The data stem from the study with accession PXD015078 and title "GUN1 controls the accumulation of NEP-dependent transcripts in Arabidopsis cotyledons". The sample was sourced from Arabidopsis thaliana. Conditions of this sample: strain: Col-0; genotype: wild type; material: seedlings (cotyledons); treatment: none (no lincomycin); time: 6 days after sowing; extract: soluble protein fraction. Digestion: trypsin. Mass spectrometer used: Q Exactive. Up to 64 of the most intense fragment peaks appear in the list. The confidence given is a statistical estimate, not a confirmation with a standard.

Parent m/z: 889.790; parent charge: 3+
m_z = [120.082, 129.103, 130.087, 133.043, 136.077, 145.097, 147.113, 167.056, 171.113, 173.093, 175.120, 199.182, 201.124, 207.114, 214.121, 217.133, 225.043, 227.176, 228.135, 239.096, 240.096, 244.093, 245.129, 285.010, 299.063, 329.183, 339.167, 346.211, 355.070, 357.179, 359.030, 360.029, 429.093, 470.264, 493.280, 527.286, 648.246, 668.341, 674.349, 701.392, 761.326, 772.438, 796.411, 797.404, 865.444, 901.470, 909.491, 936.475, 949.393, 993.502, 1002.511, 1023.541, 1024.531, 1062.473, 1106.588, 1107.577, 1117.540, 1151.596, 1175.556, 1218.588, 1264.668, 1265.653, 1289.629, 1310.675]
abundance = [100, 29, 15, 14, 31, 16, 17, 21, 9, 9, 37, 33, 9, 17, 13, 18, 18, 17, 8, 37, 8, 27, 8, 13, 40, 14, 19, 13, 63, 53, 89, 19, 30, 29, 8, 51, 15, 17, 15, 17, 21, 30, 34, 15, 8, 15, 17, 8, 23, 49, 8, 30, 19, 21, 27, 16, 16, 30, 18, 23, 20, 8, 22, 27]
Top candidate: AYGVNVIVAVNMFATDTEAELNAVR
Match confidence: probable, 90%
Also possible: none close
Modified residues: none
Theoretical neutral mass: 2666.3374 Da
Explained intensity: 21%
Bonds covered: 8 of 24
From protein: Formate--tetrahydrofolate ligase (THFS, Q9SPK5)
Species: Arabidopsis thaliana
Order not shown by the fragments: A1-F13, E20-V24
Assigned peaks:
120.082: Imm-F
136.077: Imm-Y
175.120: y1
207.114: a2
701.392: y6
772.438: y7
901.470: y8
1002.511: y9
1117.540: y10
1218.588: y11
1289.629: y12